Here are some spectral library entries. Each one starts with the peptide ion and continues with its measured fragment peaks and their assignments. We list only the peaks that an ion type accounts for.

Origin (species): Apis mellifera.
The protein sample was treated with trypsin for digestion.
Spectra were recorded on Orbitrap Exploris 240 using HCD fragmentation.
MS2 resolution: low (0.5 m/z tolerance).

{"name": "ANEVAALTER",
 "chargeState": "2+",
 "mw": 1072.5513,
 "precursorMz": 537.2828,
 "mz": [158.17,169.20,175.21,186.13,298.18,315.22,397.23,405.30,518.35,589.46,660.40,661.45,759.48,760.41,888.58],
 "RelativeIntensity": [11,22,27,55,28,38,11,15,16,35,100,35,39,17,30],
 "ion": ["a_2 or y_1-NH3","b_2-NH3","y_1","b_2","b_3-NH3","b_3","b_4-NH3","y_3","y_4","y_5","y_6","y_6 M+1","y_7","y_7 M+1","y_8"]}
ID confidence: 0.99